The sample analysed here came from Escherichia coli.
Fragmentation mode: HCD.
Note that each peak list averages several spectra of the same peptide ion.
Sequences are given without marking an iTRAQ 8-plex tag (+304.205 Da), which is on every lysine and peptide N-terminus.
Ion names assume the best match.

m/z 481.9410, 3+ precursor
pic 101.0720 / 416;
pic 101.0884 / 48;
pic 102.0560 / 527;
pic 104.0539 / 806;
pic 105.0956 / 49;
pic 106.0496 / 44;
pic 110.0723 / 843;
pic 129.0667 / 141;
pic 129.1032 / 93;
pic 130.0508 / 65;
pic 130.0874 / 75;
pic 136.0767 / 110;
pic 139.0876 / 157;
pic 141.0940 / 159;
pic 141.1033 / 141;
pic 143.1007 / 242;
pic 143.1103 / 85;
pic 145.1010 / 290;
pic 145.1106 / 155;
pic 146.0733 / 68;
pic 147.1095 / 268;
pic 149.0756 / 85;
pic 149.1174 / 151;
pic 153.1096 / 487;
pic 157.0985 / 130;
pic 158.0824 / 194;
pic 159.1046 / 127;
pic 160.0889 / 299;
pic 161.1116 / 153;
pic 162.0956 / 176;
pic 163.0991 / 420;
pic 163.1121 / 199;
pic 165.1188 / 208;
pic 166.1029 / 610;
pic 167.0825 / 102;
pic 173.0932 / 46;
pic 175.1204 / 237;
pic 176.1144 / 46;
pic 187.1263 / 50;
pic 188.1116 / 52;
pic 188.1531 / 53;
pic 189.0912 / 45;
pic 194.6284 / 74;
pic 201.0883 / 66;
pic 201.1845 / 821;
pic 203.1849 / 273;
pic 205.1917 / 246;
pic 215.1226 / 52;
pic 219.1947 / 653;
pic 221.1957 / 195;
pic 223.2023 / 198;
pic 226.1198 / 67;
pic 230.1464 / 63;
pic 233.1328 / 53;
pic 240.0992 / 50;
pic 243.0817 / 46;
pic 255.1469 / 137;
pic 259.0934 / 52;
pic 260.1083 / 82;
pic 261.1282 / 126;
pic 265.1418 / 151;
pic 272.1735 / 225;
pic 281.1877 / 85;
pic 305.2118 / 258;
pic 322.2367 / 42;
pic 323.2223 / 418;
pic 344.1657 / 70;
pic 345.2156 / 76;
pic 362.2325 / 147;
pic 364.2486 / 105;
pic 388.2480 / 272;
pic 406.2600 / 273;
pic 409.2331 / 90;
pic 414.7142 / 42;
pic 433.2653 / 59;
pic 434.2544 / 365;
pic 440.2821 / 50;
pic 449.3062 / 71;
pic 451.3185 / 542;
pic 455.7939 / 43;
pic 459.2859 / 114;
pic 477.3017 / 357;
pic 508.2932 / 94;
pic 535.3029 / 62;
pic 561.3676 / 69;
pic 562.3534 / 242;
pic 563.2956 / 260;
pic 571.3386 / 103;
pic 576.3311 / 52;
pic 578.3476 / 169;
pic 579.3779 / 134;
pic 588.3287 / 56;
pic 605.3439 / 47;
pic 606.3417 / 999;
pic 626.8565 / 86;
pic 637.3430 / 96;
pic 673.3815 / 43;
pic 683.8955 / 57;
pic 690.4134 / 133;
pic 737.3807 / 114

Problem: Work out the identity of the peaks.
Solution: 606.3417 = b3; 104.0539 = imm M; 451.3185 = y1; 102.0560 = imm E; 101.0720 = imm Q; 477.3017 = b2; 406.2600 = b1; 305.2118 = whole tag; 562.3534 = y2-NH3; 578.3476 = a3; 579.3779 = y2; 690.4134 = y3-NH3; 459.2859 = b2-H2O; 737.3807 = b4; 449.3062 = a2; 561.3676 = y2-H2O; 588.3287 = b3-H2O

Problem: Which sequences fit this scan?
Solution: TAEMQQK - almost certain